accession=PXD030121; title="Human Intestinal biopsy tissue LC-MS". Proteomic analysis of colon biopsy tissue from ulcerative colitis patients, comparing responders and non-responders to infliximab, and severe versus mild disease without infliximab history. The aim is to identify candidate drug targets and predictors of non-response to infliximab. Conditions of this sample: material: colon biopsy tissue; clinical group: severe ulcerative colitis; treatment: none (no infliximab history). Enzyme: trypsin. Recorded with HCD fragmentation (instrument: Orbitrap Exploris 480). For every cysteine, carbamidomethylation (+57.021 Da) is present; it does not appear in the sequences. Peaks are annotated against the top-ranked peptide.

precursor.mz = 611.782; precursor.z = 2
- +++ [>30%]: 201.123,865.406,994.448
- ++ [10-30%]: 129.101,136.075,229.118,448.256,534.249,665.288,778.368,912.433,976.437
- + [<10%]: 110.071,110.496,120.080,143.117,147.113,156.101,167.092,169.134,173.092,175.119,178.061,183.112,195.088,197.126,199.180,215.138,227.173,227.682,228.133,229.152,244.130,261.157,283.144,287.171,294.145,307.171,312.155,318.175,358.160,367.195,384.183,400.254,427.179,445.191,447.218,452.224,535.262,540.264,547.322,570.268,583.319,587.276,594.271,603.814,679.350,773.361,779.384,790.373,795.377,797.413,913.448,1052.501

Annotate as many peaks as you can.
y(1)-H2O = 129.101 | y(1) = 147.113 | a(2) = 201.123 | b(2) = 229.118 | y(2)-NH3 = 244.130 | y(2) = 261.157 | y(3) = 318.175 | b(3) = 358.160 | b(4)-H2O = 427.179 | b(4) = 445.191 | y(4) = 447.218 | y(5) = 534.249 | b(5)-H2O = 540.264 | y(6) = 665.288 | y(7) = 778.368 | y(8) = 865.406 | y(9)-H2O = 976.437 | y(9) = 994.448

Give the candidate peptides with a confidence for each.
DIESLMSEGNK
How sure: 0.99

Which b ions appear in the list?
b2, b3 and b4.

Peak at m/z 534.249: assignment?
Ion y(5) is the peak at m/z 534.249: the last 5 residues (SEGNK), charge 1+.

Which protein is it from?
Kinesin-like protein KIF13A (KIF13A, Q9H1H9), residues 195 to 205 (shared; other genes: 1).

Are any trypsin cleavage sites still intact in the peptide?
It has none.